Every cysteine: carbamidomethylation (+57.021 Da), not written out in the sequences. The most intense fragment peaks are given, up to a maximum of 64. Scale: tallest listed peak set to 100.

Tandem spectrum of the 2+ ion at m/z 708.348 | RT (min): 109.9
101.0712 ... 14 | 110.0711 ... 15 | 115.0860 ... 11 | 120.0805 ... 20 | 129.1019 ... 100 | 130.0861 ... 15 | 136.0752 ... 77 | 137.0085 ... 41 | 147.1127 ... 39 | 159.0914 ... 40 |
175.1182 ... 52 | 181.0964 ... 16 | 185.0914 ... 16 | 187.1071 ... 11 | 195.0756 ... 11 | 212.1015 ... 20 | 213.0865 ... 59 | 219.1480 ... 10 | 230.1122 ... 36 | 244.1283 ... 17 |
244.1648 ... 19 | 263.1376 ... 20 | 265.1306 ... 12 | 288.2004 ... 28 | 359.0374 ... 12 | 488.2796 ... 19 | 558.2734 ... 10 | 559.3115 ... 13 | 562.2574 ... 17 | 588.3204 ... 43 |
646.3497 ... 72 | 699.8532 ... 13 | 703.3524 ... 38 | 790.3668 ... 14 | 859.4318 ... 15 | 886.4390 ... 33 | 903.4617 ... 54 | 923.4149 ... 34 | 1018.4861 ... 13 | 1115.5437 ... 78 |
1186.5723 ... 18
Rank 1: QTAPDSLDLWNR (99%)
Molecular formula: C61H94N18O21 | Monoisotopic mass: 1414.6841 Da | Intensity explained: 43% | Precursor neutral mass: 1414.681 Da | Order not shown by the fragments: Q1-T2, S6-L7, L9-N11
Fragment ions:
a(1): 101.07
imm. W: 159.09
y(1): 175.12
b(2)-H2O: 212.10
b(2)-NH3: 213.09
b(2): 230.11
y(9)^2+: 558.27
y(4): 588.32
y(5): 703.35
y(7)-NH3: 886.44
y(7): 903.46
y(8): 1018.49
y(9): 1115.54
y(10): 1186.57

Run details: Organisms in this study: Macaca mulatta and Rattus norvegicus. Sample details: material: dorsolateral prefrontal cortex; time: 28.6 years of age; age group: aged; extract: heat-stable fraction, total lysate (unenriched). Enzyme used for proteolysis: trypsin. Source instrument: Q Exactive.